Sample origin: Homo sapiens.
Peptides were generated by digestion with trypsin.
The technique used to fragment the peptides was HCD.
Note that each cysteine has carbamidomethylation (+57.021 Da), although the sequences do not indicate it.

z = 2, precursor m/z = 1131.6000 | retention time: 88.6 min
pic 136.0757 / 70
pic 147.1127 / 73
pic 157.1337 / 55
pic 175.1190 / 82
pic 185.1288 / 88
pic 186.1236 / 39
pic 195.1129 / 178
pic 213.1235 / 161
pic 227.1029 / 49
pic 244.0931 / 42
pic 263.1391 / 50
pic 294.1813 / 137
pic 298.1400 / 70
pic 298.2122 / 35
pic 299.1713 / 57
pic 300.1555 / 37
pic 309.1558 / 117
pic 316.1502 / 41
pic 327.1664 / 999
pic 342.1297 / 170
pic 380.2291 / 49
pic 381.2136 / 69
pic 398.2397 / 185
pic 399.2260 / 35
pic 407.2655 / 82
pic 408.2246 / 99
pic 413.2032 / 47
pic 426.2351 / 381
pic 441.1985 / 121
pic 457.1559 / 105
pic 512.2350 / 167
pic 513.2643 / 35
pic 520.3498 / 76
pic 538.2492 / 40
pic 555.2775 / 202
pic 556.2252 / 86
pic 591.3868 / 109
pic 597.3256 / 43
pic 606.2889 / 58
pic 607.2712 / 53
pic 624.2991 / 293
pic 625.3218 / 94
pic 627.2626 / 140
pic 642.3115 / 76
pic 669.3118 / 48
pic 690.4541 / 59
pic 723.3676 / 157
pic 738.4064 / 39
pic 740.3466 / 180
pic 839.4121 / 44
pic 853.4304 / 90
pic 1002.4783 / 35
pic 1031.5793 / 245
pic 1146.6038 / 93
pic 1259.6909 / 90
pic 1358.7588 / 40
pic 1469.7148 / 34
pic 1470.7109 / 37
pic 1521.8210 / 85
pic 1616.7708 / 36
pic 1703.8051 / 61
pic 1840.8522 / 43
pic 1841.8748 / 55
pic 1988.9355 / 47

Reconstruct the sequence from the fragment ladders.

The 2+ precursor ion, m/z 1131.6000, has neutral mass 2261.185 Da.

Here is the y series, read from the C-terminus and starting from water plus a proton (19.018):
y1 147.1127: +128.0949 = K
y2 294.1813: +147.0686 = F
y3 407.2655: +113.0842 = L/I
y4 520.3498: +113.0843 = L/I
y5 591.3868: +71.0370 = A
y6 690.4541: +99.0673 = V
y? 1031.5793: +341.1252 = an open gap
y? 1146.6038: +115.0245 = D
y? 1259.6909: +113.0871 = L/I
y? 1358.7588: +99.0679 = V
y? 1521.8210: +163.0622 = Y
From the final y ion to the whole peptide (MH+): 740.37 = an open gap

The b ions, taken from the N-terminus, build up from a proton (1.007):
b? 213.1235: +212.1162 = an open gap
b? 327.1664: +114.0429 = N
b? 426.2351: +99.0687 = V
b? 555.2775: +129.0424 = E
b? 642.3115: +87.0340 = S

b 642.3115 plus y 1521.8210 differs from the neutral mass plus two protons by 99.07 = V

So far the sequence reads {212.1162}NVESVYVLD{341.1252}VALLFK, with masses in place of the unread parts. Each L may be isoleucine.

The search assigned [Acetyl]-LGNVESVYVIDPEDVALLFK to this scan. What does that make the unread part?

212.1162 = [Acetyl]-LG (calculated 212.116)
341.1252 = PED (calculated 341.122)
Whole peptide: calculated 2261.183 Da, measured 2261.185.

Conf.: very strong
Peak identities:
b3 327.1664
b4 426.2351
b6-18 624.2991
y9 1031.5793
b5 555.2775
a4 398.2397
b2-18 195.1129
int(DPE) 342.1297
int(PEDVA) 512.2350
b2 213.1235
b7-18 723.3676
y2 294.1813
int(PEDV) 441.1985
b3-18 309.1558
y5 591.3868
int(DPED) 457.1559
b4-18 408.2246
int(PEDVAL) 625.3218
y10 1146.6038
y11 1259.6909
a2 185.1288
y13 1521.8210
y3 407.2655
y4 520.3498
b6 642.3115
y1 147.1127
imm(Y) 136.0757
int(VES-18) 298.1400
y6 690.4541
a3 299.1713
int(VY) 263.1391
int(PE) 227.1029
int(VES) 316.1502
y12 1358.7588
b5-17 538.2492
int(DVAL) 399.2260
int(ALL) 298.2122